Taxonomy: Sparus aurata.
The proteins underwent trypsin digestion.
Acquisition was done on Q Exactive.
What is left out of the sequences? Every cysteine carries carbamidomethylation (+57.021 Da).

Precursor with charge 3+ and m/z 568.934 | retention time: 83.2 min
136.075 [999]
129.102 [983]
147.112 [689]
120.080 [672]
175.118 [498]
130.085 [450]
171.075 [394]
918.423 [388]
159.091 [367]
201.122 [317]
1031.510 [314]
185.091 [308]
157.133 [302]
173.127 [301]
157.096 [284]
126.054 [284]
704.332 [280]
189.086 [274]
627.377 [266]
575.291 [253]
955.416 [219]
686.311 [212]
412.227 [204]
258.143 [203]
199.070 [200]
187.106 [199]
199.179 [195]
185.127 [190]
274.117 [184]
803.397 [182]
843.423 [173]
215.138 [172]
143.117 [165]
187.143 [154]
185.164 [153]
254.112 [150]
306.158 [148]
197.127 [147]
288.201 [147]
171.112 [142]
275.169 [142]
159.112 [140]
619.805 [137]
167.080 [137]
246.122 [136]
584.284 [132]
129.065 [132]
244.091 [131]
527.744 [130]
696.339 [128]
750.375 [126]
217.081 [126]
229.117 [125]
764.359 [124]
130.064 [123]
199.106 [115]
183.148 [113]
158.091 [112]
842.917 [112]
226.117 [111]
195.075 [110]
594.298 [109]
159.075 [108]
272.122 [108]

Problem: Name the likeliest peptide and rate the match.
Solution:
#1 ESPSSWLDVEYHQK [confident, 99%]

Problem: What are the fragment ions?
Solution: 147.112 is y1 +K, 275.169 is y2 +Q, 412.227 is y3 +H, 575.291 is y4 +Y, 704.332 is y5 +E, 803.397 is y6 +V, 918.423 is y7 +D, 1031.510 is y8 +L, 217.081 is b2 +ES, 129.102 is y1-18, 130.085 is y1-17, 258.143 is y2-17, 199.070 is b2-18, 189.086 is a2, 254.112 is internal SPS-18, 272.122 is internal SPS, 686.311 is internal PSSWLD, 136.075 is Imm-Y, 159.091 is Imm-W

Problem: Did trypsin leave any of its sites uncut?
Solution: None present.

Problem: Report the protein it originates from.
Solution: Crystallin beta-gamma domain containing 1a (crybg1a, A0A671W128), residues 1634 to 1647.

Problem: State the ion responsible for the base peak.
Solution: The identity of the m/z 136.075 peak is Imm-Y: the immonium ion of tyrosine.